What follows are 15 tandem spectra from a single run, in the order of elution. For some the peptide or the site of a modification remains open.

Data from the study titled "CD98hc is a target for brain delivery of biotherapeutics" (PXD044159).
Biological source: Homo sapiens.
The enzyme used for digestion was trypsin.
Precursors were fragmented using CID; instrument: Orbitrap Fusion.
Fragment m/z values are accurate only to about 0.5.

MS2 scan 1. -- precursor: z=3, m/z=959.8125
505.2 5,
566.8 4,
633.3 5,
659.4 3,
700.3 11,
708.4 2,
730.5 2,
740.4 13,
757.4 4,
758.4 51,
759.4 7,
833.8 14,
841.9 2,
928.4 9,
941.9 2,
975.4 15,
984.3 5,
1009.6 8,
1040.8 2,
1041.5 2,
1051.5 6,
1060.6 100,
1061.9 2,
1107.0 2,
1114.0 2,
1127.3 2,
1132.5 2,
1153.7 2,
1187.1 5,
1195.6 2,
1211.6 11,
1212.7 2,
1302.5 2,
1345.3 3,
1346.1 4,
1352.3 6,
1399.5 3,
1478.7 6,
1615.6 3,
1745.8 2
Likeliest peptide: (+229.16)-QTISVP(+15.99)GP(+15.99)P(+15.99)GPP(+15.99)GPP(+15.99)GPP(+15.99)GTMGASSGVR
P(correct): 30%
Other candidates: anything else 70%
Peak annotations:
505.2: y5
566.8: y12(2+)
633.3: y7
659.4: b4
700.3: y15(2+)
740.4: b5-18
758.4: b5
759.4: b5 M+1
833.8: y18(2+)
928.4: b7
975.4: y21(2+)
1041.5: b8
1051.5: y23-18(2+)
1060.6: y23(2+)
1114.0: b21-18(2+)
1132.5: y12
1153.7: y25(2+)
1187.1: b23(2+)
1211.6: b10
1212.7: b10 M+1
1352.3: b27(2+)
1399.5: y15
1478.7: b13
1745.8: b16

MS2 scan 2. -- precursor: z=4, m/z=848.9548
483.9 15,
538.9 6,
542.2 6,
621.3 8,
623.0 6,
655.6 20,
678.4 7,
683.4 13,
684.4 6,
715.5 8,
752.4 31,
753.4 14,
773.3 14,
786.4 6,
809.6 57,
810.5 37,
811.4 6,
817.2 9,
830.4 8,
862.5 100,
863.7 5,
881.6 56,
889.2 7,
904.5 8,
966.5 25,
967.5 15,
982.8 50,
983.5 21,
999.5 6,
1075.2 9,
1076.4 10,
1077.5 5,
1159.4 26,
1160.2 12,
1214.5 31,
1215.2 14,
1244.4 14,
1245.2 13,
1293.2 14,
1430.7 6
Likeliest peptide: (+229.16)-GPTGPIGPP(+15.99)GPAGQPGDK(+229.16)GEGGAP(+15.99)GLP(+15.99)GIAGPR
P(correct): 35%
Other candidates: anything else 65%
Peak annotations:
483.9: y10(2+)
542.2: b4
621.3: b5-18
655.6: y19(3+)
683.4: y7
684.4: y7 M+1
715.5: b14(2+)
752.4: b6
753.4: b6 M+1
773.3: y23(3+)
809.6: b7
810.5: b7 M+1
862.5: y26(3+)
881.6: y27(3+)
966.5: y10
967.5: y10 M+1
982.8: y19(2+)
1075.2: y21(2+)
1076.4: b10 or y12-18
1159.4: y23(2+)
1214.5: b23(2+)
1244.4: y25(2+)

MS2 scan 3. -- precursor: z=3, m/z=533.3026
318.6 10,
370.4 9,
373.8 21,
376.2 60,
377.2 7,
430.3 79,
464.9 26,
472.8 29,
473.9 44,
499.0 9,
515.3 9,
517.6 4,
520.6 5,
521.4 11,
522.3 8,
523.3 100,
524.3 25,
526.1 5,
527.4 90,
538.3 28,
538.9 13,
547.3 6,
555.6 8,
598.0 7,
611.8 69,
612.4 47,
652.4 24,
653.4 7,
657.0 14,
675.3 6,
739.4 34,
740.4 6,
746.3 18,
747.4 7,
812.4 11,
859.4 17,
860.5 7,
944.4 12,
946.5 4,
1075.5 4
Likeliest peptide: HVNPVQALSEFK(+229.16)
P(correct): 99%
Theoretical neutral mass: 1596.8827 Da
Peak annotations:
370.4: y4(2+)
373.8: b7(2+)
376.2: y1
377.2: y1 M+1
430.3: b8(2+)
464.9: b9-18(2+)
473.9: b9(2+)
523.3: y2
524.3: y2 M+1
527.4: parent-18(3+)
538.3: b10(2+)
547.3: b5
611.8: b11(2+)
652.4: y3
653.4: y3 M+1
675.3: b6
739.4: y4
740.4: y4 M+1
746.3: b7
747.4: b7 M+1
859.4: b8
860.5: b8 M+1
946.5: b9
1075.5: b10

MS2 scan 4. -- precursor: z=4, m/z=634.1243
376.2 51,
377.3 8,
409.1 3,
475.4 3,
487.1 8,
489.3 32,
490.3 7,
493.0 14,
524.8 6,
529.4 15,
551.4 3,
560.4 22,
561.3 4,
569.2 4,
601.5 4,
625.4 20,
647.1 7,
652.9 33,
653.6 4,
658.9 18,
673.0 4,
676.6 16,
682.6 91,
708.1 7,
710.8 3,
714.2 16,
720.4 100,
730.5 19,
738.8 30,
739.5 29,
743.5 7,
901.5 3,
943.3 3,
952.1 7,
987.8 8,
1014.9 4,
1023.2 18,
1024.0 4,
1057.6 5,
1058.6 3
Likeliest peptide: QQVHVELDVAK(+229.16)PDLTAALK(+229.16)
P(correct): 99%
Theoretical neutral mass: 2532.4681 Da
Peak annotations:
376.2: y1
377.3: y1 M+1
489.3: y2
490.3: y2 M+1
493.0: b4 or b11(3+)
524.8: b9(2+)
529.4: y8(2+) or y11(3+)
560.4: y3 or b10(2+)
658.9: b16(3+)
682.6: b17(3+)
708.1: y9(2+)
720.4: b18(3+)
738.8: b11(2+)
743.5: y10(2+)
901.5: b14(2+)
952.1: b15(2+)
987.8: b16(2+)
1023.2: b17(2+)
1057.6: y8
1058.6: y8 M+1

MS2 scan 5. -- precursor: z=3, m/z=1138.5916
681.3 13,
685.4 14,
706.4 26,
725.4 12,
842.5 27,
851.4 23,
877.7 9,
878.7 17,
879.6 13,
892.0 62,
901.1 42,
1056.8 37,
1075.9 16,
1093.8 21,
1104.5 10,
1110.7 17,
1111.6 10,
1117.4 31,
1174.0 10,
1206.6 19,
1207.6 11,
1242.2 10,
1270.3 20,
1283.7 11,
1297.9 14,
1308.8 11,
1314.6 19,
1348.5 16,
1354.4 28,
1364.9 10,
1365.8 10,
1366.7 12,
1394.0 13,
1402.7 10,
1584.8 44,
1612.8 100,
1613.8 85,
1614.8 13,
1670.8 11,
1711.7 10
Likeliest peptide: (+229.16)-TTGIVMDSGDGVTHTVPIYEGYALPHAILR at M+1
P(correct): 25%
Other candidates: anything else 75%
Peak annotations:
706.4: y6
842.5: b15-18(2+)
851.4: b15(2+)
892.0: b16-18(2+)
901.1: b16(2+)
1075.9: y19(2+)
1104.5: y20(2+)
1110.7: y10
1111.6: y10 M+1
1206.6: b10
1207.6: b10 M+1
1297.9: b23(2+)
1354.4: b24(2+)
1402.7: y12 or b25(2+)
1612.8: y14
1613.8: y14 M+1

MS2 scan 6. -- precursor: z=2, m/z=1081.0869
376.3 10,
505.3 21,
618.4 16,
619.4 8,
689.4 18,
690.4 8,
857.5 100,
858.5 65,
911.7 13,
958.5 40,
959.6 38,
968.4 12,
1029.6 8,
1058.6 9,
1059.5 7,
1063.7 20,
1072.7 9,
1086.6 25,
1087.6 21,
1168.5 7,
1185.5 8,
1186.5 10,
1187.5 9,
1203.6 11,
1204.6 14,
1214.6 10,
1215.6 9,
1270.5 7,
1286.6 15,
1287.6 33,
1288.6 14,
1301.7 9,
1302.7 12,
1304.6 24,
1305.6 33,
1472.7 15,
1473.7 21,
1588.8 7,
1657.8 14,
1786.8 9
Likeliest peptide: LLLFSDGNSQGATPAAIEK(+229.16)
P(correct): 99%
Theoretical neutral mass: 2160.1629 Da
Peak annotations:
376.3: y1
505.3: y2
618.4: y3
619.4: y3 M+1
689.4: y4 or b6
857.5: y6
858.5: y6 M+1
911.7: y16(2+)
958.5: y7
968.4: y17(2+)
1029.6: y8
1058.6: b10-17
1086.6: y9
1087.6: y9 M+1
1185.5: b12-18
1186.5: b12-17
1187.5: b12-17 M+1
1203.6: b12
1214.6: y10
1215.6: y10 M+1
1286.6: b13-18
1287.6: b13-17
1288.6: b13-17 M+1
1301.7: y11
1304.6: b13
1472.7: b15 or y13
1657.8: y15-17

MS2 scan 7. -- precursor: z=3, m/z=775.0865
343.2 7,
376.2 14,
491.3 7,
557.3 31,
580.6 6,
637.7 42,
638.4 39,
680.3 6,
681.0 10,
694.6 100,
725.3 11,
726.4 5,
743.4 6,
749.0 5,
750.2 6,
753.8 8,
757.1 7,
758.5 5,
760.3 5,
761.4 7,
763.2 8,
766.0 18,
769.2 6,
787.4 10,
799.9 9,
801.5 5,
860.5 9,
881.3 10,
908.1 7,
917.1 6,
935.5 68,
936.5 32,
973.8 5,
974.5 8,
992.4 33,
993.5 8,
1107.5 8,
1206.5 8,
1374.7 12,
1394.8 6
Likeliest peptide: (+229.16)-GQ(+0.98)YISPFHDIPIYADK(+229.16)
P(correct): 70%
Other candidates: anything else 30%
Peak annotations:
376.2: y1
491.3: y2
580.6: b8(2+)
638.4: b9(2+)
694.6: b10(2+)
725.3: y4
726.4: y4 M+1
743.4: b11(2+)
761.4: b5-18
769.2: parent-18(3+)
799.9: b12(2+)
881.3: b13(2+)
908.1: b14-18(2+)
917.1: b14(2+)
935.5: y6
936.5: y6 M+1
974.5: b15(2+)

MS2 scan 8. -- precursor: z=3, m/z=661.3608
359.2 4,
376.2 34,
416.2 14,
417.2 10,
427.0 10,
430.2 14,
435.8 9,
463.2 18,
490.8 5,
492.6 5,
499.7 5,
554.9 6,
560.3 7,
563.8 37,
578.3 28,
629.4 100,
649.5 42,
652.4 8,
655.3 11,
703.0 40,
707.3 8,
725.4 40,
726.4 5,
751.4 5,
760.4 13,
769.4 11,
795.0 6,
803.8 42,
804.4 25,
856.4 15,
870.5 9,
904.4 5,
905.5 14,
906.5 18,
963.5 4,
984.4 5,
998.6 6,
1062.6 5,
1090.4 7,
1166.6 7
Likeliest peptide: (+229.16)-TVPELTQQMFDSK(+229.16)
P(correct): 99%
Theoretical neutral mass: 1981.0596 Da
Peak annotations:
359.2: y1-17
376.2: y1
427.0: b6-18(2+)
430.2: b2
435.8: b6(2+)
463.2: y2
490.8: b7-18(2+)
492.6: y6(2+)
499.7: b7(2+)
554.9: b8-18(2+)
560.3: y3-18
563.8: b8(2+)
578.3: y3
629.4: b9(2+)
703.0: b10(2+)
707.3: y4-18
725.4: y4
726.4: y4 M+1
760.4: b11(2+)
769.4: b5
795.0: b12-18(2+)
803.8: b12(2+)
856.4: y5
870.5: b6
984.4: y6
998.6: b7

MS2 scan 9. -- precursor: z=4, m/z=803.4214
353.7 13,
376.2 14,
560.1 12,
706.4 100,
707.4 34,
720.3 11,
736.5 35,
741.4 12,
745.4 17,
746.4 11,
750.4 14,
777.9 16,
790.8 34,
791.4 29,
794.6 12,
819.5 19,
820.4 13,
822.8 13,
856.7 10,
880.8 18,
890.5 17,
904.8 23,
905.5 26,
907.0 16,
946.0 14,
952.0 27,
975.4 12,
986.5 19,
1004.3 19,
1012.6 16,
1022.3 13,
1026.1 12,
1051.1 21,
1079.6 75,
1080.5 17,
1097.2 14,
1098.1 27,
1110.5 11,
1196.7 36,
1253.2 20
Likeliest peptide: (+229.16)-GIVMDSGDGVTHTVPIYEGYALPHAILR
P(correct): 99%
Theoretical neutral mass: 3209.6746 Da
Peak annotations:
353.7: y6(2+)
706.4: y6
707.4: y6 M+1
736.5: y20(3+)
745.4: b5
750.4: b13(2+)
790.8: b14-18(2+)
819.5: y7
822.8: y23(3+)
856.7: y15(2+)
890.5: y8
904.8: b16(2+) or y25(3+)
907.0: y16(2+)
986.5: b17(2+)
1004.3: b8
1026.1: y18(2+)
1051.1: b18(2+)
1079.6: b19(2+)
1110.5: y10
1196.7: b21(2+)
1253.2: b22(2+)

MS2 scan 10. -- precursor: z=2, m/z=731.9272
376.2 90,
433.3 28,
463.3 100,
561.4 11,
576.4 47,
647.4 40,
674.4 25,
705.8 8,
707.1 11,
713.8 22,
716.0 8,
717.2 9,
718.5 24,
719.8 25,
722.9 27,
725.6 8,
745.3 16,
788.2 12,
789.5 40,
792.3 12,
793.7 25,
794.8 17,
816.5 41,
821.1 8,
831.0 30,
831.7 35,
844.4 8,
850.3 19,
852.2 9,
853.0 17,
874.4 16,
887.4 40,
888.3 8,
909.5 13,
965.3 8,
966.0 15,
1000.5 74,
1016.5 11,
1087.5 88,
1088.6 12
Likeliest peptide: DFLAGGIAAAISK(+229.16)
P(correct): 99%
Theoretical neutral mass: 1461.8394 Da
Peak annotations:
376.2: y1
463.3: y2
561.4: b6
576.4: y3
647.4: y4
674.4: b7
718.5: y5
722.9: parent-18(2+)
745.3: b8
789.5: y6
816.5: b9
887.4: b10
888.3: b10 M+1
1000.5: b11
1016.5: y9
1087.5: b12 or y10

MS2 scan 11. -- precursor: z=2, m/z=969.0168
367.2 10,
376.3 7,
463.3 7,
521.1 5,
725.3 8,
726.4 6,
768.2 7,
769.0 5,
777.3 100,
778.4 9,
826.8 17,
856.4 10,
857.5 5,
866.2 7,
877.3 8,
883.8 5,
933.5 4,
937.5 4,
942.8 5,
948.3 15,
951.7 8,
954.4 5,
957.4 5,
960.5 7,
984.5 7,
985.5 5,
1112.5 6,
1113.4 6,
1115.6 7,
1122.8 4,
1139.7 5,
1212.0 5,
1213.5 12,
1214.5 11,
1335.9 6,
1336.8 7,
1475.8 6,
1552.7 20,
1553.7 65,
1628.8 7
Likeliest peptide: ALTVPELTQQMFDSK(+229.16)
P(correct): 99%
Theoretical neutral mass: 1936.0179 Da
Peak annotations:
367.2: b4-18
376.3: y1
463.3: y2
725.3: y4
777.3: y11(2+)
826.8: y12(2+)
856.4: y5
857.5: y5 M+1
877.3: y13(2+)
933.5: y14(2+)
984.5: y6
985.5: y6 M+1
1112.5: y7
1213.5: y8
1214.5: y8 M+1
1552.7: y11

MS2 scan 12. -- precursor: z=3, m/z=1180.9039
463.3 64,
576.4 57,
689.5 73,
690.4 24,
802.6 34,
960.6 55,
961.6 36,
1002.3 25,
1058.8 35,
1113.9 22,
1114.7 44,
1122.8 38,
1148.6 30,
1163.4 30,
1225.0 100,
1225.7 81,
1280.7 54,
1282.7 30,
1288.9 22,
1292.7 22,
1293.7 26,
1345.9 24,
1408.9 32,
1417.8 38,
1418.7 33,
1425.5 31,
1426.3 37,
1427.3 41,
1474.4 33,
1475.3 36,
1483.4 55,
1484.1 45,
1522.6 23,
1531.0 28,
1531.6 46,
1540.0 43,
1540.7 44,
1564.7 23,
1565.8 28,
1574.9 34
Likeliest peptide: EAESC(+57.02)DC(+57.02)LQGFQLTHSLGGGTGSGMGTLLISK(+229.16)
P(correct): 45%
Other candidates: EAESC(+57.02)DC(+57.02)LQGFQLTHSLGGGTGSGMGTLLLSK(+229.16) 45%
I/L variants: identical fragment masses.
Peak annotations, assuming the first:
463.3: y2
576.4: y3
689.5: y4
690.4: y4 M+1
802.6: y5
960.6: y7
961.6: y7 M+1
1002.3: y19(2+)
1058.8: y20(2+)
1122.8: y21(2+)
1148.6: y9
1225.0: y23(2+)
1225.7: b24(2+)
1288.9: y24(2+)
1292.7: y11
1425.5: b12
1531.0: b30-18(2+)
1540.0: b30(2+)
1564.7: y15

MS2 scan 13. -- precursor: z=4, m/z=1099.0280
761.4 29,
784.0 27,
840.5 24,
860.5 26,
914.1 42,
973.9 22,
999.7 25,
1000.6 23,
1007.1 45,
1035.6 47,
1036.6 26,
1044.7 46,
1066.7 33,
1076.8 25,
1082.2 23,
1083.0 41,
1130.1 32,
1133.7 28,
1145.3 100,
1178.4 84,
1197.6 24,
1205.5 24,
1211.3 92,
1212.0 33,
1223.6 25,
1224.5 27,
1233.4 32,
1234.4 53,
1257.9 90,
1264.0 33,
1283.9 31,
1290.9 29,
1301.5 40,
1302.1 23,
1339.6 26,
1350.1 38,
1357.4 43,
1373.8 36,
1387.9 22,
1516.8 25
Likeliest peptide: (+229.16)-GLAYC(+57.02)ETHYNQLFGDVC(+57.02)YN(+0.98)C(+57.02)SHVIEGDVVSALNK(+229.16) at M+1
P(correct): 55%
Other candidates: (+229.16)-GLAYC(+57.02)ETHYNQLFGDVC(+57.02)YNC(+57.02)SHVIEGDVVSALNK(+229.16) at M+2 25%; (+229.16)-GLAYC(+57.02)ETHYN(+0.98)QLFGDVC(+57.02)YNC(+57.02)SHVIEGDVVSALNK(+229.16) at M+1 5%; anything else 15%
Either deamidation, or the instrument picked a heavier isotope.
Peak annotations, assuming the first:
761.4: y5
784.0: b11(2+)
840.5: b12(2+)
860.5: y6
914.1: b13(2+)
1145.3: b27(3+)
1178.4: b28(3+)
1197.6: y19(2+)
1211.3: b18(2+)
1264.0: b31(3+)
1283.9: y21(2+)
1357.4: y22(2+)
1373.8: y11

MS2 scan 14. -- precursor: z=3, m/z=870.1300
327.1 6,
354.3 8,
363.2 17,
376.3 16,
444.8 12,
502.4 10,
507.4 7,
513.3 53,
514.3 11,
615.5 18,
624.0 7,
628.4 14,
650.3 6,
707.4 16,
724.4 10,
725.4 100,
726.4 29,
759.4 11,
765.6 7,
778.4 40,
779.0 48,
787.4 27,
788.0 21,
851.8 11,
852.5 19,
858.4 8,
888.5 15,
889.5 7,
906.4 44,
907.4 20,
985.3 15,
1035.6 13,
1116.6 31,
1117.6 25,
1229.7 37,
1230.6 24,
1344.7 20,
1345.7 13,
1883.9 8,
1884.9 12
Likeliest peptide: (+229.16)-LGTEEFPLIDQTFYPN(+0.98)HK(+229.16)
P(correct): 98%
Theoretical neutral mass: 2607.3627 Da
Peak annotations:
363.2: y4(2+)
376.3: y1
444.8: y5(2+)
502.4: b7(2+)
513.3: y2
514.3: y2 M+1
615.5: b9(2+)
624.0: y8-18(2+)
628.4: y3
707.4: y4-18
725.4: y4
726.4: y4 M+1
759.4: b5
778.4: b12-18(2+)
787.4: b12(2+)
851.8: y12(2+) or b13-18(2+)
888.5: y5
889.5: y5 M+1
906.4: b6
907.4: b6 M+1
1035.6: y6
1116.6: b8
1117.6: b8 M+1
1229.7: b9
1230.6: b9 M+1
1344.7: b10
1345.7: b10 M+1
1883.9: b14
1884.9: b14 M+1

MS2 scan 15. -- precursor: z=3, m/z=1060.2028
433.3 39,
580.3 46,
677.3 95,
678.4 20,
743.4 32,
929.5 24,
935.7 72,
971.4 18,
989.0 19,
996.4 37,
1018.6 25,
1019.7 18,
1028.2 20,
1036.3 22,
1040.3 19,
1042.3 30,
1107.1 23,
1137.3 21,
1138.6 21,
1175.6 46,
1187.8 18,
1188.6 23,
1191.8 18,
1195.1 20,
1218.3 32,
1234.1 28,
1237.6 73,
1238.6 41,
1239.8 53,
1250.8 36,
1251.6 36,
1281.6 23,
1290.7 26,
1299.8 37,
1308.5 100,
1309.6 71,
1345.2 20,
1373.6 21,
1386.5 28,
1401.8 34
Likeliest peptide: (+229.16)-NGYIPSNYVAPADSIQAEEWYFGK(+229.16) at M+1
P(correct): 75%
Other candidates: (+229.16)-N(+0.98)GYIPSNYVAPADSIQAEEWYFGK(+229.16) 5%; anything else 20%
Peak annotations, assuming the first:
433.3: y2
580.3: y3
677.3: b4
678.4: b4 M+1
743.4: y4
929.5: y5
935.7: y14(2+)
971.4: y15(2+)
996.4: b17(2+)
1138.6: b8
1218.3: b20(2+)
1237.6: b9
1238.6: b9 M+1
1250.8: y20(2+)
1290.7: b21-18(2+) or b10-18
1299.8: b21(2+)
1308.5: b10
1309.6: b10 M+1
1373.6: b22(2+)
1386.5: y9
1401.8: b23(2+)